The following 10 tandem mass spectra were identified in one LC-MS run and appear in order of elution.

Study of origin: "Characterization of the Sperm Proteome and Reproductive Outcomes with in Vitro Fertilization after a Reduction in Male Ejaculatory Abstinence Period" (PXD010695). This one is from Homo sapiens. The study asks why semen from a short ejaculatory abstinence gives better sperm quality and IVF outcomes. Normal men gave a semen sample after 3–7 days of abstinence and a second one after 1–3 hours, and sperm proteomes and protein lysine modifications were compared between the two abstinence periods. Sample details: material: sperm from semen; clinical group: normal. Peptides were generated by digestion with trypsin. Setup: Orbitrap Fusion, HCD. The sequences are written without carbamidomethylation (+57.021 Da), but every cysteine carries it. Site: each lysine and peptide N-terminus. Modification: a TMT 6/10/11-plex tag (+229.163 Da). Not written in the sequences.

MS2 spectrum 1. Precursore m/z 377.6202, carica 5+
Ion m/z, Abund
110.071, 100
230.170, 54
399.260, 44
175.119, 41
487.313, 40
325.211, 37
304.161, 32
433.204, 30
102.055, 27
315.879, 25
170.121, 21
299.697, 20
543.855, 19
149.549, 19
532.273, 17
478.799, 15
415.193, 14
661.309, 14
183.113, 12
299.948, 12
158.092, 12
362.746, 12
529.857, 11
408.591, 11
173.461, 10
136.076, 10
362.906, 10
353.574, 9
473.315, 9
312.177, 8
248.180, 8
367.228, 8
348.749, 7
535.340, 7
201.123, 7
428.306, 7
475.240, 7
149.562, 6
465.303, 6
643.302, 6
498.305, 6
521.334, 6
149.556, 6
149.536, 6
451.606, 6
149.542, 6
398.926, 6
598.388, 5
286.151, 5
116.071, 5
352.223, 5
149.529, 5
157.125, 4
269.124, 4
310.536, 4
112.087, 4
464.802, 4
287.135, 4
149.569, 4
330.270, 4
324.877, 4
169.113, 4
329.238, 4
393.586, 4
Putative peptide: RKTELHEVEER, confident
Peak assignments:
| m/z | ion |
|---|---|
| 175.119 | y1 |
| 304.161 | y2 |
| 433.204 | y3 |
| 532.273 | y4 |
| 661.309 | y5 |
| 487.313 | b4 2+ |
| 325.211 | b4 3+ |
| 543.855 | b5 2+ |
| 362.906 | b5 3+ |
| 408.591 | b6 3+ |
| 451.606 | b7 3+ |
| 158.092 | y1-NH3 |
| 286.151 | y2-H2O |
| 287.135 | y2-NH3 |
| 415.193 | y3-H2O |
| 643.302 | y5-H2O |
| 478.799 | b4-NH3 2+ |
| 535.340 | b5-NH3 2+ |
| 102.055 | Imm-E |
| 110.071 | Imm-H |
| 112.087 | Imm-R-NH3 |
| 230.170 | cleaved tag |

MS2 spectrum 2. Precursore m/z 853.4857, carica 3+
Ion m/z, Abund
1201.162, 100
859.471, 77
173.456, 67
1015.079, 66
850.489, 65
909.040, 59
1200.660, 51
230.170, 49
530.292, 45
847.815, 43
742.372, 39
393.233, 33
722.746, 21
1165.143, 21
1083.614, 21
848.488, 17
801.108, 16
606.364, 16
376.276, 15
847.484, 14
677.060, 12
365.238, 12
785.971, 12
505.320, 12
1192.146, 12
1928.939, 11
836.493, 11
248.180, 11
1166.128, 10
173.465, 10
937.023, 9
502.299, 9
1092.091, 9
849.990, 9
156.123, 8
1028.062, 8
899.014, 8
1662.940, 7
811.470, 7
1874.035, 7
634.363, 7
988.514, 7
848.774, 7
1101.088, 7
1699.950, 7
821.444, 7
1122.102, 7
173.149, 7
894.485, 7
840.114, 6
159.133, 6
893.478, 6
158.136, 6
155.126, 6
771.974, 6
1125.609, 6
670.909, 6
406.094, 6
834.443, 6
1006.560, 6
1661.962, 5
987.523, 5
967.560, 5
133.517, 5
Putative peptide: YHPDKNKEPGAEEK, confident
Peak assignments:
| m/z | ion |
|---|---|
| 376.276 | y1 |
| 505.320 | y2 |
| 634.363 | y3 |
| 859.471 | y6 |
| 988.514 | y7 |
| 909.040 | y10 2+ |
| 1015.079 | y12 2+ |
| 677.060 | y12 3+ |
| 1083.614 | y13 2+ |
| 722.746 | y13 3+ |
| 393.233 | b1 |
| 530.292 | b2 |
| 742.372 | b4 |
| 785.971 | b7 2+ |
| 850.489 | b8 2+ |
| 899.014 | b9 2+ |
| 1092.091 | b13 2+ |
| 1006.560 | y12-NH3 2+ |
| 365.238 | a1 |
| 502.299 | a2 |
| 847.484 | p-H2O 3+ |
| 847.815 | p-NH3 3+ |
| 230.170 | cleaved tag |

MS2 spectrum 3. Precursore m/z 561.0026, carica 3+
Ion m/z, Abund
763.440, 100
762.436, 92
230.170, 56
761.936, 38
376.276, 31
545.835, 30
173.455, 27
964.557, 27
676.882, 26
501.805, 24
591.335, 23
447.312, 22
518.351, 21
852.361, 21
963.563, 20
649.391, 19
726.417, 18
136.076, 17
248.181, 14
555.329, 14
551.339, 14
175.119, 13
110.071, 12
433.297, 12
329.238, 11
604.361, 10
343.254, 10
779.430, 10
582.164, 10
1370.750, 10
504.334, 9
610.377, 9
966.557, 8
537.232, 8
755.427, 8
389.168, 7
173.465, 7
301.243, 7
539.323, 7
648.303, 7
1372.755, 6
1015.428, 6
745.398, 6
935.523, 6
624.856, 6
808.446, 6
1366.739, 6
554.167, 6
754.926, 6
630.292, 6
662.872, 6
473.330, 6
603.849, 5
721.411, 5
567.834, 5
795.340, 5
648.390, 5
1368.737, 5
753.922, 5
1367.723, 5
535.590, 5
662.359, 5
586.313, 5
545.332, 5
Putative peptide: VFDKEGNGK, confident
Peak assignments:
| m/z | ion |
|---|---|
| 376.276 | y1 |
| 433.297 | y2 |
| 604.361 | y4 |
| 545.835 | y6 2+ |
| 676.882 | y8 2+ |
| 329.238 | b1 |
| 591.335 | b3 |
| 539.323 | b5 2+ |
| 567.834 | b6 2+ |
| 624.856 | b7 2+ |
| 301.243 | a1 |
| 555.329 | p-NH3 3+ |
| 230.170 | cleaved tag |

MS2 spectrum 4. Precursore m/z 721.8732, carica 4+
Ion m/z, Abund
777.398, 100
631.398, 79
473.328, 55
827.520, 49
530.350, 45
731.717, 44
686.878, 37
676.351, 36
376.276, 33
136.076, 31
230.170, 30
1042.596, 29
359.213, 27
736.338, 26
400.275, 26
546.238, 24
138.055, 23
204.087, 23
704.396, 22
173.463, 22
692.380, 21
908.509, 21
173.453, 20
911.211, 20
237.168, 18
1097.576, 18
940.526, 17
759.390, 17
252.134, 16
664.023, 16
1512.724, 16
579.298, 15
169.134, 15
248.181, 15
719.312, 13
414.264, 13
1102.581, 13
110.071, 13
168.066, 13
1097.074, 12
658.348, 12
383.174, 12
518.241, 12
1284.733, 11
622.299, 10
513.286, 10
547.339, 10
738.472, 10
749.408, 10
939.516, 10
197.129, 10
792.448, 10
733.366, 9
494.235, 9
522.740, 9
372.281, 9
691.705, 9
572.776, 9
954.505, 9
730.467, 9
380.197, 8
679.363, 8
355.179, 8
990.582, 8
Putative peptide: EPGYTPPGAGNQNPPGMYPVTGPK, confident
Peak assignments:
| m/z | ion |
|---|---|
| 376.276 | y1 |
| 473.328 | y2 |
| 237.168 | y2 2+ |
| 530.350 | y3 |
| 631.398 | y4 |
| 730.467 | y5 |
| 827.520 | y6 |
| 414.264 | y6 2+ |
| 990.582 | y7 |
| 686.878 | y11 2+ |
| 359.213 | b1 |
| 513.286 | b3 |
| 676.351 | b4 |
| 777.398 | b5 |
| 1512.724 | b13 |
| 759.390 | b5-H2O |
| 749.408 | a5 |
| 169.134 | internal PV-CO |
| 197.129 | internal PV |
| 252.134 | internal PPG |
| 383.174 | internal PPGM |
| 494.235 | internal PPGAGN |
| 546.238 | internal PPGMY |
| 136.076 | Imm-Y |
| 230.170 | cleaved tag |

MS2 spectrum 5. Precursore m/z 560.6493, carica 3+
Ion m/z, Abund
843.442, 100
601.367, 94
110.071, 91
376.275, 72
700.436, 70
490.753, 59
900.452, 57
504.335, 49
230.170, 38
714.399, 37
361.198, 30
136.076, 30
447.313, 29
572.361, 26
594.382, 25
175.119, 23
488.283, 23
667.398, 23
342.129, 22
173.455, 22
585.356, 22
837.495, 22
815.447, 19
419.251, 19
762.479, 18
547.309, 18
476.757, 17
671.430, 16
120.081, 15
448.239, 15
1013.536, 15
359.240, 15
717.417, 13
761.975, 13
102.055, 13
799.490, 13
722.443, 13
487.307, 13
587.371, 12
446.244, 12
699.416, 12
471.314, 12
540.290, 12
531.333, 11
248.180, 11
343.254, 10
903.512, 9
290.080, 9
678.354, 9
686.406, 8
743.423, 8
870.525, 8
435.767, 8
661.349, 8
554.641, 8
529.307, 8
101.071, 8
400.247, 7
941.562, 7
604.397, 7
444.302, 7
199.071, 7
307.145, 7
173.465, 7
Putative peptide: LQNEEHVIEALR, confident
Peak assignments:
| m/z | ion |
|---|---|
| 175.119 | y1 |
| 359.240 | y3 |
| 488.283 | y4 |
| 601.367 | y5 |
| 700.436 | y6 |
| 837.495 | y7 |
| 419.251 | y7 2+ |
| 343.254 | b1 |
| 471.314 | b2 |
| 585.356 | b3 |
| 714.399 | b4 |
| 843.442 | b5 |
| 490.753 | b6 2+ |
| 540.290 | b7 2+ |
| 661.349 | b9 2+ |
| 686.406 | a4 |
| 815.447 | a5 |
| 554.641 | p-H2O 3+ |
| 101.071 | Imm-Q |
| 102.055 | Imm-E |
| 110.071 | Imm-H |
| 230.170 | cleaved tag |

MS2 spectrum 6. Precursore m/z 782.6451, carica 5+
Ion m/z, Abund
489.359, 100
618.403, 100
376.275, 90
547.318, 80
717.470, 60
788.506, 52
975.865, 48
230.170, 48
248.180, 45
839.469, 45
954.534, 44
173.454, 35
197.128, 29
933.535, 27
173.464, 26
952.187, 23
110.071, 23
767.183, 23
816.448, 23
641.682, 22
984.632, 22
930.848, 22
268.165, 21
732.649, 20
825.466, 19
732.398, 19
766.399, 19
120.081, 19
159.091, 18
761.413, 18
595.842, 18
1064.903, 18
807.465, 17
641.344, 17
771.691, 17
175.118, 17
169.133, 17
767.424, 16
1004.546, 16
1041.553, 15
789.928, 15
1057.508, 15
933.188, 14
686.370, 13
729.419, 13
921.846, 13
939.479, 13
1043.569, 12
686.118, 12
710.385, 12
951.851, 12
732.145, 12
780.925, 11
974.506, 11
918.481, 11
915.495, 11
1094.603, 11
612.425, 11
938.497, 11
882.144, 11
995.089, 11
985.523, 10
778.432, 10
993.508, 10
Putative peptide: AVVLM[Oxidation]SHLGRPDGVPM[Oxidation]PDKYSLAPVAVELK, probable
Peak assignments:
| m/z | ion |
|---|---|
| 376.275 | y1 |
| 489.359 | y2 |
| 618.403 | y3 |
| 717.470 | y4 |
| 788.506 | y5 |
| 984.632 | y7 |
| 612.425 | b4 |
| 761.413 | b12 2+ |
| 789.928 | b13 2+ |
| 839.469 | b14 2+ |
| 641.344 | b16 3+ |
| 952.187 | b22 3+ |
| 975.865 | b23 3+ |
| 1064.903 | b26 3+ |
| 780.925 | b13-H2O 2+ |
| 169.133 | internal VP-CO |
| 197.128 | internal VP |
| 268.165 | internal APV |
| 110.071 | Imm-H |
| 230.170 | cleaved tag |
| 641.682 | b16 3+ isotope |

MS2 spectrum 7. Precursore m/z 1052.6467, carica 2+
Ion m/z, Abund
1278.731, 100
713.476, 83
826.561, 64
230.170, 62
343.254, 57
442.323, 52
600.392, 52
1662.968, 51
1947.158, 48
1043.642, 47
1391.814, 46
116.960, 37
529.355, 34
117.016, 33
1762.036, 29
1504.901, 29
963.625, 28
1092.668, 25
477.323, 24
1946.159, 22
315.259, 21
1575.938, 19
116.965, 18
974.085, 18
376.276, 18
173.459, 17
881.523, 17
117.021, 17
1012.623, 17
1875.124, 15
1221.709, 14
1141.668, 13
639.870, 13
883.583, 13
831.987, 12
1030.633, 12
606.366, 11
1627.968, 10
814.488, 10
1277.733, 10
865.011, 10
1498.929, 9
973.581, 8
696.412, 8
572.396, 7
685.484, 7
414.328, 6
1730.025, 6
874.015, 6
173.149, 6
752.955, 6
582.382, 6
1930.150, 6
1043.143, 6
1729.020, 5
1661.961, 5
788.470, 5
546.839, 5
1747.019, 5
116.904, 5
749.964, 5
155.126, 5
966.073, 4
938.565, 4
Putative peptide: LVSALIGEEKETK, confident
Peak assignments:
| m/z | ion |
|---|---|
| 376.276 | y1 |
| 477.323 | y2 |
| 606.366 | y3 |
| 963.625 | y4 |
| 1092.668 | y5 |
| 1221.709 | y6 |
| 1278.731 | y7 |
| 639.870 | y7 2+ |
| 1391.814 | y8 |
| 696.412 | y8 2+ |
| 1504.901 | y9 |
| 752.955 | y9 2+ |
| 1575.938 | y10 |
| 788.470 | y10 2+ |
| 1662.968 | y11 |
| 831.987 | y11 2+ |
| 1762.036 | y12 |
| 881.523 | y12 2+ |
| 343.254 | b1 |
| 442.323 | b2 |
| 529.355 | b3 |
| 600.392 | b4 |
| 713.476 | b5 |
| 826.561 | b6 |
| 883.583 | b7 |
| 1012.623 | b8 |
| 1141.668 | b9 |
| 1498.929 | b10 |
| 749.964 | b10 2+ |
| 1627.968 | b11 |
| 814.488 | b11 2+ |
| 1729.020 | b12 |
| 865.011 | b12 2+ |
| 582.382 | b4-H2O |
| 315.259 | a1 |
| 414.328 | a2 |
| 572.396 | a4 |
| 685.484 | a5 |
| 1043.642 | p-H2O 2+ |
| 230.170 | cleaved tag |
| 1730.025 | b12 isotope |

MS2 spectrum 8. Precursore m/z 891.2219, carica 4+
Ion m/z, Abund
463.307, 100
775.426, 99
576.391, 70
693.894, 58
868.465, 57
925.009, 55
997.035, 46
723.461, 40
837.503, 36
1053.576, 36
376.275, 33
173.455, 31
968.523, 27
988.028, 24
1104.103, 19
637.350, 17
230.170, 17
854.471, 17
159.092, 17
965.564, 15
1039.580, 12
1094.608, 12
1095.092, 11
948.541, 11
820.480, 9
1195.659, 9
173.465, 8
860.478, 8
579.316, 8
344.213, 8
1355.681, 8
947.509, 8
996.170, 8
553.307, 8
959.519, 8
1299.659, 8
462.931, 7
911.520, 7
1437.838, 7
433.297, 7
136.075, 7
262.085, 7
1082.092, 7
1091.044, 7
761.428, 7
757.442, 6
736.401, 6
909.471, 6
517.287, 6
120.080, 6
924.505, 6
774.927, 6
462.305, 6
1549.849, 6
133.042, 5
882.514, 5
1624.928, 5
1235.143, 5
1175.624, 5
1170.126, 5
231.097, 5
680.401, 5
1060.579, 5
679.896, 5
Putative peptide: AETGKCPALYWLSGLTCTEQNFISK, confident
Peak assignments:
| m/z | ion |
|---|---|
| 376.275 | y1 |
| 463.307 | y2 |
| 576.391 | y3 |
| 723.461 | y4 |
| 837.503 | y5 |
| 965.564 | y6 |
| 1094.608 | y7 |
| 1195.659 | y8 |
| 1355.681 | y9 |
| 553.307 | b6 2+ |
| 637.350 | b8 2+ |
| 693.894 | b9 2+ |
| 1549.849 | b10 |
| 775.426 | b10 2+ |
| 868.465 | b11 2+ |
| 925.009 | b12 2+ |
| 968.523 | b13 2+ |
| 997.035 | b14 2+ |
| 1053.576 | b15 2+ |
| 1104.103 | b16 2+ |
| 820.480 | y5-NH3 |
| 948.541 | y6-NH3 |
| 959.519 | b13-H2O 2+ |
| 988.028 | b14-H2O 2+ |
| 1095.092 | b16-H2O 2+ |
| 231.097 | internal ET |
| 262.085 | internal TC |
| 120.080 | Imm-F |
| 133.042 | Imm-C(cam) |
| 136.075 | Imm-Y |
| 159.092 | Imm-W |
| 230.170 | cleaved tag |

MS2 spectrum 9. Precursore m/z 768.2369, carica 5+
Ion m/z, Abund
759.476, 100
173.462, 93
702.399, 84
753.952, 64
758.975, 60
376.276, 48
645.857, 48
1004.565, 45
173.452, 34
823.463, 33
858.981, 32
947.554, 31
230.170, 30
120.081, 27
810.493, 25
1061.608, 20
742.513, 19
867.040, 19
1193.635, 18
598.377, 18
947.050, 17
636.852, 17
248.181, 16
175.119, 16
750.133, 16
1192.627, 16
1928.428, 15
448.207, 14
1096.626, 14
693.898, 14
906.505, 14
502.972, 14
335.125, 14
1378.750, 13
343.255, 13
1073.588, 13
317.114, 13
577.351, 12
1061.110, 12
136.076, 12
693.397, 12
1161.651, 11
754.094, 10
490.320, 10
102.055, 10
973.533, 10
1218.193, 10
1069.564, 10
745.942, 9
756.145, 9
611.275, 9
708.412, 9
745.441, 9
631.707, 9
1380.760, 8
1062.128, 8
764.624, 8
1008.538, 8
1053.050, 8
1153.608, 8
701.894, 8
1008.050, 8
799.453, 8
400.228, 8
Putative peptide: KDGNASGTTLLEALDCILPPTRPTDKPLR, probable
Peak assignments:
| m/z | ion |
|---|---|
| 175.119 | y1 |
| 742.513 | y4 |
| 753.952 | y11 2+ |
| 502.972 | y11 3+ |
| 810.493 | y12 2+ |
| 867.040 | y13 2+ |
| 947.050 | y14 2+ |
| 631.707 | y14 3+ |
| 1004.565 | y15 2+ |
| 1061.110 | y16 2+ |
| 1096.626 | y17 2+ |
| 759.476 | b3 |
| 645.857 | b9 2+ |
| 702.399 | b10 2+ |
| 823.463 | b12 2+ |
| 858.981 | b13 2+ |
| 1053.050 | b16 2+ |
| 745.441 | y11-NH3 2+ |
| 636.852 | b9-H2O 2+ |
| 693.397 | b10-H2O 2+ |
| 102.055 | Imm-E |
| 230.170 | cleaved tag |
| 693.898 | b10-H2O 2+ isotope |
| 745.942 | y11-NH3 2+ isotope |
| 947.554 | y14 2+ isotope |
| 1061.608 | y16 2+ isotope |

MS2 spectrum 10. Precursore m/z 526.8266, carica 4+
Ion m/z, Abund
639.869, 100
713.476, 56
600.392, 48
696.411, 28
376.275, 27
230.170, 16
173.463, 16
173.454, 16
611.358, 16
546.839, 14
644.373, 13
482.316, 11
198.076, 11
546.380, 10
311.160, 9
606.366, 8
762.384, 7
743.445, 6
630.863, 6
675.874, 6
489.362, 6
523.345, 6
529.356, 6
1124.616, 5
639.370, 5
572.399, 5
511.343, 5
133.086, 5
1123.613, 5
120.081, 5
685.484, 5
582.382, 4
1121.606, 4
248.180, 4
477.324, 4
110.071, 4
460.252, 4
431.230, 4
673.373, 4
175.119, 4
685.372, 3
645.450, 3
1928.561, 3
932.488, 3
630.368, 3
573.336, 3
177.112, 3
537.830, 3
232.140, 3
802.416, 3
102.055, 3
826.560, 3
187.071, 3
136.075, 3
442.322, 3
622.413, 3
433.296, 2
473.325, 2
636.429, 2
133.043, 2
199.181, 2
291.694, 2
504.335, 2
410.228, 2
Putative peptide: LVSALIGEEKETK, confident
Peak assignments:
| m/z | ion |
|---|---|
| 376.275 | y1 |
| 477.324 | y2 |
| 606.366 | y3 |
| 482.316 | y4 2+ |
| 546.839 | y5 2+ |
| 611.358 | y6 2+ |
| 639.869 | y7 2+ |
| 696.411 | y8 2+ |
| 442.322 | b2 |
| 529.356 | b3 |
| 600.392 | b4 |
| 713.476 | b5 |
| 826.560 | b6 |
| 537.830 | y5-H2O 2+ |
| 630.863 | y7-H2O 2+ |
| 511.343 | b3-H2O |
| 582.382 | b4-H2O |
| 572.399 | a4 |
| 685.484 | a5 |
| 187.071 | internal GE |
| 673.373 | internal GEEK |
| 102.055 | Imm-E |
| 230.170 | cleaved tag |